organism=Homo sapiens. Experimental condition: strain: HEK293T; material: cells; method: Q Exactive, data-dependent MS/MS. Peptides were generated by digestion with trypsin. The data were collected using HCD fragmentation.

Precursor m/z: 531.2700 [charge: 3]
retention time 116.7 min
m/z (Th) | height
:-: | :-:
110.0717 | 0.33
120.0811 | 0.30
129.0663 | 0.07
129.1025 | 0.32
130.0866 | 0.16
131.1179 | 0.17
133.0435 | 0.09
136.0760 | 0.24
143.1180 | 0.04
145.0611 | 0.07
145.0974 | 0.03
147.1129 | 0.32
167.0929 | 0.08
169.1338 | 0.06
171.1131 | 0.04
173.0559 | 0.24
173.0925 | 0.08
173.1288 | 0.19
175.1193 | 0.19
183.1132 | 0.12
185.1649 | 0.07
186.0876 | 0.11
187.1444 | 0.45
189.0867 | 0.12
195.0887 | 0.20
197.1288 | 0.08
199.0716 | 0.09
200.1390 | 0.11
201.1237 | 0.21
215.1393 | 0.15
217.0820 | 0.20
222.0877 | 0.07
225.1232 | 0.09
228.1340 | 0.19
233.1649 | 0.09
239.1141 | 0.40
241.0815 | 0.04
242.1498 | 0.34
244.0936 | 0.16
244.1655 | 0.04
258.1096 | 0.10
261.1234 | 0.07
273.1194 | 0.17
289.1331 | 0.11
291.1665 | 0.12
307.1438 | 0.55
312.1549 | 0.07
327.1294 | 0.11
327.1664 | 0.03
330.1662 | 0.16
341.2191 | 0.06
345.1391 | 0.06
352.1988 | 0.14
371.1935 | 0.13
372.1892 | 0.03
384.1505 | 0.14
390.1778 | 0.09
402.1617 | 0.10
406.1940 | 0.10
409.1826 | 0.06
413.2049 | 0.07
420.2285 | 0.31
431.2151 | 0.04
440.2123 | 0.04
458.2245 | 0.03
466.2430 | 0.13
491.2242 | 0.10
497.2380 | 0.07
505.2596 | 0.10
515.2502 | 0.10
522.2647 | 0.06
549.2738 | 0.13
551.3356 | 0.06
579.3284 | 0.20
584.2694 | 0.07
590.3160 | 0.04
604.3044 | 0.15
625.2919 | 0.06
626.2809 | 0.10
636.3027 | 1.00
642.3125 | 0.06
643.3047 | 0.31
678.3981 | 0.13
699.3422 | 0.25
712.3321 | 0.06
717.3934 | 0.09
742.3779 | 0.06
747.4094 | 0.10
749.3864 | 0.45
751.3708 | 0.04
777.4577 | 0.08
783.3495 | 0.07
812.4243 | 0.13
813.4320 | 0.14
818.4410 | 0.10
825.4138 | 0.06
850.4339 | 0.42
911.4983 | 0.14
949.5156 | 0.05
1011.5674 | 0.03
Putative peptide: LQESGQVTISELC(cam)K, 99%
Modified residues: carbamidomethylation on C13; Chemical formula: C66H114N18O25S; Calculated monoisotopic mass: 1590.7923 Da; Mass error: -2.6 ppm; Share of listed intensity explained: 42%; Cleavages seen: 12 of 13; Protein: E3 UFM1-protein ligase 1 (UFL1, O94874); Residues: 131-144; Species: Homo sapiens; Order not fixed by the main ion series: L1-Q2
Interpreted peaks: 636.30 [y5], 307.14 [y2], 749.39 [y6], 850.43 [y7], 242.15 [b2], 147.11 [y1], 129.10 [y1-H2O], 643.30 [b6], 420.23 [y3], 273.12 [internal-SGQ], 330.17 [internal-ISE], 130.09 [y1-NH3], 371.19 [b3], 549.27 [y4], 327.13 [internal-QES-H2O], 289.13 [y2-H2O], 402.16 [internal-QESG], 626.28 [b6-NH3], 515.25 [b5], 225.12 [b2-NH3], 133.04 [imm(C(cam))], 497.24 [b5-H2O], 312.15 [internal-ISE-H2O], 825.41 [b8-H2O], 625.29 [b6-H2O], 742.38 [b7], 345.14 [internal-QES], 431.22 [internal-TISE], 440.21 [b4-H2O], 458.22 [b4], 372.19 [internal-SGQV]